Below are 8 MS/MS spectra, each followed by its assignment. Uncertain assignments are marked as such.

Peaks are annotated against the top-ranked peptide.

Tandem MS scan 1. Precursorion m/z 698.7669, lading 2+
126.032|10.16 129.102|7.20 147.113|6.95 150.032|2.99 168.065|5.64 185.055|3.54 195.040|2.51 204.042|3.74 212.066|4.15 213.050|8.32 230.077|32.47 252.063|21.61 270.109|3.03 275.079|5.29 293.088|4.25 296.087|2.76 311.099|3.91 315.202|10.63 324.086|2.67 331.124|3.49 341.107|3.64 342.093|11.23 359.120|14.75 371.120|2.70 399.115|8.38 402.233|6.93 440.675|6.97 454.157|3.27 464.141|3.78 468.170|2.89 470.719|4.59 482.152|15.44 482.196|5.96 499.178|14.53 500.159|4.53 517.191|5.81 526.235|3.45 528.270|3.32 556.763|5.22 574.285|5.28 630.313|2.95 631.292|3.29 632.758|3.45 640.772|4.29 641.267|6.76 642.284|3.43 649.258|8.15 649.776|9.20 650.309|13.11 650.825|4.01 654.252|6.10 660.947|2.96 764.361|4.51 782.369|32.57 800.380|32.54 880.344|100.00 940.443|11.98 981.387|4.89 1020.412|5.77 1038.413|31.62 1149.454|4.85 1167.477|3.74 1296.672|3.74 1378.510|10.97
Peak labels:
- 880.344: y8
- 782.369: y8-H3PO4
- 230.077: b2
- 1038.413: y10
- 359.120: b3
- 499.178: b5-H2O
- 940.443: y10-H3PO4
- 342.093: b3-NH3
- 315.202: y3
- 649.776: precursor-H3PO4++
- 399.115: b4-NH3
- 213.050: b2-NH3
- 129.102: y1-H2O
- 440.675: y8++
- 147.113: y1
- 654.252: y6
- 482.196: y4
- 517.191: b5
- 1020.412: y10-H2O
- 981.387: y9
- 1149.454: y11-H2O
- 470.719: y10-H3PO4++
- 500.159: b5-NH3
- 212.066: b2-H2O
- 341.107: b3-H2O
- 331.124: a3
Suggested sequence: DNEGTPEGDS(ph)PAK 99%
Calculated monoisotopic mass: 1395.5191 Da; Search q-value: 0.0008; Neutral mass: 1395.519 Da

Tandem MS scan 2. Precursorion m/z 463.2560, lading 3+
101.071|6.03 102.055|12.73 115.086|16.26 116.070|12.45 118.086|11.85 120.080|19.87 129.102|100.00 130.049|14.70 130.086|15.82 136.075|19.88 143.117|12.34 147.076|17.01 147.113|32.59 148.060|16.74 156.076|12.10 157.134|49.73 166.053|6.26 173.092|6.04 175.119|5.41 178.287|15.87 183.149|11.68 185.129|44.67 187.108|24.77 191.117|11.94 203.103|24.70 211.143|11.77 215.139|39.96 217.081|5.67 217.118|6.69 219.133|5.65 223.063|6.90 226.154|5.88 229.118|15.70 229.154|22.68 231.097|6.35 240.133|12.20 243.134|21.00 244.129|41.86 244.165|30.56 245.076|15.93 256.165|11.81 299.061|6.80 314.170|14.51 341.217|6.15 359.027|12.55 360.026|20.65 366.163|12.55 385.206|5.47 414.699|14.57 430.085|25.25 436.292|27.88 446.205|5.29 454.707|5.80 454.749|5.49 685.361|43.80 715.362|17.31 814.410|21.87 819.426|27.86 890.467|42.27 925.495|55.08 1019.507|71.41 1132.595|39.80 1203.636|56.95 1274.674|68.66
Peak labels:
- 129.102: y1-H2O
- 1019.507: y9
- 1274.674: y12
- 1203.636: y11
- 157.134: a2
- 185.129: b2
- 890.467: y8
- 1132.595: y10
- 147.113: y1
- 819.426: y7
- 130.086: y1-NH3
- 314.170: int. ALE
- 102.055: immonium E
- 256.165: b3
- 101.071: immonium Q
- 385.206: int. AALE
Suggested sequence: IAALEASNSQQKK 99%
Calculated monoisotopic mass: 1386.7467 Da; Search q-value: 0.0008; Neutral mass: 1386.746 Da

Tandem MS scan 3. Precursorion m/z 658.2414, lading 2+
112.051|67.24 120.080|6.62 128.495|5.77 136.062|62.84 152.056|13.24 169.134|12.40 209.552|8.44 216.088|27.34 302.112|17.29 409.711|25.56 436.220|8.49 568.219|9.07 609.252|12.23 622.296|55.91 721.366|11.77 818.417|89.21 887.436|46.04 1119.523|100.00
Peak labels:
- 818.417: y7
- 622.296: y5
- 887.436: y8-H3PO4
- 409.711: y7++
- 609.252: precursor-H3PO4++
- 721.366: y6
- 120.080: immonium F
Suggested sequence: S(ph)YS(ph)PVGENFR 85% / other 15%
Calculated monoisotopic mass: 1314.4683 Da; Neutral mass: 1314.468 Da

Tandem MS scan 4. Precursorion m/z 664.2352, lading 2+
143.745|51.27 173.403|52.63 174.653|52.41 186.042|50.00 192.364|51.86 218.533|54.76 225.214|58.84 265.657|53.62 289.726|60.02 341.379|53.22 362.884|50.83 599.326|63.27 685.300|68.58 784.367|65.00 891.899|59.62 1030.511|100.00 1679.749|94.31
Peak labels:
- 685.300: y5
Suggested sequence: M(ox)NET(ph)ADLTT(ph)R 30% / M(ox)NET(ph)ADLT(ph)TR 25% / other 45%
These differ only in where the modification sits.
Neutral mass: 1326.456 Da

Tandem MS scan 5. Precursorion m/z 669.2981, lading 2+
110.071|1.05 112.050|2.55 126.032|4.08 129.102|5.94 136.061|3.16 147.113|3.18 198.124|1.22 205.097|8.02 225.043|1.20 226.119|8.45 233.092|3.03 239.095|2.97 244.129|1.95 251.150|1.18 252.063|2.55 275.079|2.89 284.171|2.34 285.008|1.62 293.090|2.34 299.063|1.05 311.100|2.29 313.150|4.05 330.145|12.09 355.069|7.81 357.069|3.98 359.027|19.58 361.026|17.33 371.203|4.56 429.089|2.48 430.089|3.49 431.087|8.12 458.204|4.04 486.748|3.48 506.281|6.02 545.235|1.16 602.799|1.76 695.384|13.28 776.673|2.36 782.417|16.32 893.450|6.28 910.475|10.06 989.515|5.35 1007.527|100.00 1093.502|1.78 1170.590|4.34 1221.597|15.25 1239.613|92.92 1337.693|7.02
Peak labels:
- 1007.527: y9
- 782.417: y7
- 695.384: y6
- 330.145: b3-H3PO4
- 910.475: y8
- 226.119: int. PQ
- 893.450: y8-NH3
- 129.102: y1-H2O
- 989.515: y9-H2O
- 371.203: y3
- 1170.590: y10
- 313.150: int. PQS
- 458.204: b4-H3PO4
- 147.113: y1
- 233.092: b2-H3PO4
- 284.171: y2
- 1093.502: b10-H3PO4
- 198.124: int. PQ-CO
- 545.235: b5-H3PO4
- 110.071: immonium H
Suggested sequence: S(ph)YPQSPQVSHK 99%
Calculated monoisotopic mass: 1336.5813 Da; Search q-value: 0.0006; Neutral mass: 1336.582 Da

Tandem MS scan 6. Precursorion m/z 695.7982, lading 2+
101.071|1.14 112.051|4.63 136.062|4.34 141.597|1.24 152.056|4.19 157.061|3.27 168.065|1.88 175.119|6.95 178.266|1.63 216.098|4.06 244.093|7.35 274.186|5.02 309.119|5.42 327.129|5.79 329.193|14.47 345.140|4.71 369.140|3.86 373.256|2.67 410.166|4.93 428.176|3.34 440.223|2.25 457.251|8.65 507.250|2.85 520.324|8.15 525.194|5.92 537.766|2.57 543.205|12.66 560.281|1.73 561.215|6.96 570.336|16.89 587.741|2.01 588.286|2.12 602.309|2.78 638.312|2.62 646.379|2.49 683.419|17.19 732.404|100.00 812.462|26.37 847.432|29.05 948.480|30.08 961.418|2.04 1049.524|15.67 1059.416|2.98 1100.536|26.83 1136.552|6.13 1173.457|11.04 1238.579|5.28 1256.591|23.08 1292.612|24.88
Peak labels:
- 732.404: y6
- 948.480: y8
- 847.432: y7
- 1049.524: y9
- 520.324: y4
- 244.093: b3-H3PO4
- 561.215: b6-H3PO4
- 175.119: y1
- 1136.552: y10
- 274.186: y2
- 345.140: b4-H3PO4
- 157.061: b2-H3PO4
- 373.256: y3
Suggested sequence: S(ph)SSTTDPDFVVR 60% / SS(ph)STTDPDFVVR 35%
These differ only in where the modification sits.
Neutral mass: 1389.582 Da

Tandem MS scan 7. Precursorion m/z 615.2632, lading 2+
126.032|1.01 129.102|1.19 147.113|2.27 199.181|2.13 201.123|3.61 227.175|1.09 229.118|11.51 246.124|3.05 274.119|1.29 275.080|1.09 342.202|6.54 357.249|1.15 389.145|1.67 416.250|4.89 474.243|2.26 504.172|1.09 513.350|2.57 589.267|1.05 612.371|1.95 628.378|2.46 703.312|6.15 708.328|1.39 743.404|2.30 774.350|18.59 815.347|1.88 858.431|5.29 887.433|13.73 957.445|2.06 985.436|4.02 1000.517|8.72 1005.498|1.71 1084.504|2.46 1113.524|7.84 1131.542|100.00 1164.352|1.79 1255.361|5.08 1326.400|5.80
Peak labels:
- 858.431: y7
- 985.436: b9-H3PO4
- 513.350: y4
- 628.378: y5
- 743.404: y6
- 147.113: y1
- 1005.498: y8
- 389.145: b4-H3PO4
- 274.119: b3-H3PO4
- 129.102: y1-H2O
- 357.249: y3
- 504.172: b5-H3PO4
Suggested sequence: GS(ph)FDDDRPIK 90%
Calculated monoisotopic mass: 1228.5125 Da; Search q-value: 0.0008; Neutral mass: 1228.512 Da

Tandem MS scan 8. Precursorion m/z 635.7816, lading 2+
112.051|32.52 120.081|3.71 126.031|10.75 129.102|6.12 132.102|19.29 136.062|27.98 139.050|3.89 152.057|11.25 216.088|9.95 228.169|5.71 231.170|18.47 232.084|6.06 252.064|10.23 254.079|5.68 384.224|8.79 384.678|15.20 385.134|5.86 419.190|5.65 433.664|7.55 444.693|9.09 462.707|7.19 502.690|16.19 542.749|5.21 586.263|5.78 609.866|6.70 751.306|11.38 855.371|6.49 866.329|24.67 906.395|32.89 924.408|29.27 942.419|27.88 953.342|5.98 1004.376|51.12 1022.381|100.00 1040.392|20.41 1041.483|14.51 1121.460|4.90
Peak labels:
- 1022.381: b10-H2O
- 942.419: b10-H3PO4
- 866.329: b8
- 1040.392: b10
- 132.102: y1
- 231.170: y2
- 384.678: b8-H3PO4++
- 1041.483: b11-H3PO4
- 751.306: b7
- 384.224: b4-H3PO4
- 433.664: b8++
- 855.371: b9-H3PO4
- 953.342: b9
- 385.134: int. PGDD
- 228.169: b2
- 1121.460: b11-H2O
Suggested sequence: KVSS(ph)PGDDSSVL 75% / KVS(ph)SPGDDSSVL 20%
These differ only in where the modification sits.
Neutral mass: 1269.549 Da

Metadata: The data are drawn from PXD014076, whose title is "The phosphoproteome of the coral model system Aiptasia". Species sampled: Exaiptasia diaphana. Enzyme used for proteolysis: trypsin. Fragment peaks have been charge-reduced to 1+ wherever their charge could be determined.